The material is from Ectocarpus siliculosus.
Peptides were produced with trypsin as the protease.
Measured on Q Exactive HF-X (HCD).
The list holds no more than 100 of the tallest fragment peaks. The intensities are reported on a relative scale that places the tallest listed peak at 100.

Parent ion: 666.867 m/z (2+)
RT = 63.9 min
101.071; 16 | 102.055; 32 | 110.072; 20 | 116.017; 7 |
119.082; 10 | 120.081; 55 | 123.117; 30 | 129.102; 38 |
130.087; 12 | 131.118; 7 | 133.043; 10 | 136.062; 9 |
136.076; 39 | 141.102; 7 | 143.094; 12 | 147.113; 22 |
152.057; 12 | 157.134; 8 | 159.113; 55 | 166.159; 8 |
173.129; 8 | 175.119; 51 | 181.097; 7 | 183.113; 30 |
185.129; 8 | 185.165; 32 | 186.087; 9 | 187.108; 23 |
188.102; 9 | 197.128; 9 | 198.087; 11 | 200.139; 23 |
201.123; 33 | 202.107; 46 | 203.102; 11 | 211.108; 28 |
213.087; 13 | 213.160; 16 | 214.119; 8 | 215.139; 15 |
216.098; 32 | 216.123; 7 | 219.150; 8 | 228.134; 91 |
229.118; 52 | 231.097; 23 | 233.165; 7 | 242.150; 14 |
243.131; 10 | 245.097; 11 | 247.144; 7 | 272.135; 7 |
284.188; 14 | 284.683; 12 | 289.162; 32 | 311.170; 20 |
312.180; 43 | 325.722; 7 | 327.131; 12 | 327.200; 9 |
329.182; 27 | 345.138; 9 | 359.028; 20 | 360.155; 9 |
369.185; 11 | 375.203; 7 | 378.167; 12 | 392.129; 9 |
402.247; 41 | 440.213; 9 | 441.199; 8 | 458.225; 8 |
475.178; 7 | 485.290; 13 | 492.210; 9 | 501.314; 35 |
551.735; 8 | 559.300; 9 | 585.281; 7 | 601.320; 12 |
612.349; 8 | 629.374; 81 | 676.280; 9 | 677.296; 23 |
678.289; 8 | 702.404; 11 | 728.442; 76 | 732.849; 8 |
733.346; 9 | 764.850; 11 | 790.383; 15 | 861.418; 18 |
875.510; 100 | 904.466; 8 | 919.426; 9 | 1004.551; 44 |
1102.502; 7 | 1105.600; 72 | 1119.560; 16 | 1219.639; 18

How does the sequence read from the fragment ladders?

The neutral mass calculated from the precursor m/z 666.867 and charge 2+ is 1331.719 Da.

For the y series, read from the C-terminus and start from water plus a proton (19.018):
y1 175.119: +156.101 = R
y2 289.162: +114.043 = N
y3 402.247: +113.085 = L/I
y4 501.314: +99.067 = V
y5 629.374: +128.060 = Q
y6 728.442: +99.068 = V
y7 875.510: +147.068 = F
y8 1004.551: +129.041 = E
y9 1105.600: +101.049 = T
y10 1219.639: +114.039 = N
Taking the last y ion from MH+ leaves 113.09 = L/I

Reading the b ions from the N-terminus, with a proton (1.007) as the start:
b2 228.134: +227.127 = maybe A + R, or L/I + N, or Q + V; order not shown
b3 329.182: +101.048 = T
b4 458.225: +129.043 = E

It matches INTEFVQVLNR, which is 1331.720 Da by calculation. Note that the steps do not separate L from I.

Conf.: confident, 99%
Identified fragments: 101.071 = imm Q; 102.055 = imm E; 120.081 = imm F; 175.119 = y(1); 185.165 = internal-VL-CO; 188.102 = internal-NT-CO; 198.087 = internal-NT-H2O; 200.139 = a(2); 203.102 = internal-TE-CO; 211.108 = b(2)-NH3; 213.087 = internal-TE-H2O; 213.160 = internal-VL; 216.098 = internal-NT; 219.150 = internal-FV-CO; 228.134 = b(2); 231.097 = internal-TE; 247.144 = internal-FV; 272.135 = y(2)-NH3; 289.162 = y(2); 311.170 = b(3)-H2O; 327.131 = internal-NTE-H2O; 327.200 = internal-VQV; 329.182 = b(3); 345.138 = internal-NTE; 360.155 = internal-TEF-H2O; 375.203 = internal-FVQ; 378.167 = internal-TEF; 402.247 = y(3); 440.213 = b(4)-H2O; 441.199 = b(4)-NH3; 458.225 = b(4); 492.210 = internal-NTEF; 501.314 = y(4); 601.320 = y(10)-H2O++; 612.349 = y(5)-NH3; 629.374 = y(5); 728.442 = y(6); 875.510 = y(7); 1004.551 = y(8); 1105.600 = y(9); 1219.639 = y(10)